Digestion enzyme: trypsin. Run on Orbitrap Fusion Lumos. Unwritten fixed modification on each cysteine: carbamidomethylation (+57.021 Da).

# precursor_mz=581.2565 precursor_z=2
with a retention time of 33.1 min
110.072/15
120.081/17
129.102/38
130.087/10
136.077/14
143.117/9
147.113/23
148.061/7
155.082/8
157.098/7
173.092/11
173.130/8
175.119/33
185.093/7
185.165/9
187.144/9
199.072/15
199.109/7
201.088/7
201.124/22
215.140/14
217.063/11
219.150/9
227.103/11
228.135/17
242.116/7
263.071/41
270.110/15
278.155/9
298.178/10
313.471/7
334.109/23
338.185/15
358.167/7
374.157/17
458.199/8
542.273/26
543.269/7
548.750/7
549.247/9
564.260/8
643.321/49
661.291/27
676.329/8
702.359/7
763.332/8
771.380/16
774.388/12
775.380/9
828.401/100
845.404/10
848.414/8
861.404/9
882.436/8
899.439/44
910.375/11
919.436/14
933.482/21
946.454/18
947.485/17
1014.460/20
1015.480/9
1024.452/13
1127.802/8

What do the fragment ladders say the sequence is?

For precursor m/z 581.2565 and charge 2+: neutral mass 1160.498 Da.

In the y series, reading runs from the C-terminus and begins at water plus a proton (19.018):
y1 175.119: +156.101 = R
y2 338.185: +163.066 = Y
y4 542.273: +204.088 = a gap that could be F + G
y5 643.321: +101.048 = T
y6 771.380: +128.059 = Q
y7 828.401: +57.021 = G
y8 899.439: +71.038 = A
y9 1014.460: +115.021 = perhaps D
From the final y ion to the whole peptide (MH+): 147.05 = M(+15.99)

Reading from the N-terminal end, the b series starts at a proton (1.007):
b2 263.071: +262.064 = a gap that could be D + M(+15.99), or M + M
b3 334.109: +71.038 = A

The steps fix M[+15.9949][115.021]AGQT[204.088]YR, where a mass stands for residues that they leave open.

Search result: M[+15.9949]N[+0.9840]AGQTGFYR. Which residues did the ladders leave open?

N[+0.9840] weighs 115.027, for the gap of 115.021.
GF weighs 204.090, for the gap of 204.088.
Its calculated mass is 1160.492 Da, and the precursor gives 1160.498.

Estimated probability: 0.99
Matched peaks:
- Imm-F, 120.081
- Imm-Y, 136.077
- y1, 175.119
- b2-64, 199.072
- b2, 263.071
- b3-64, 270.110
- b3, 334.109
- y2, 338.185
- y4, 542.273
- y5, 643.321
- y6, 771.380
- y7, 828.401
- y8, 899.439
- y9, 1014.460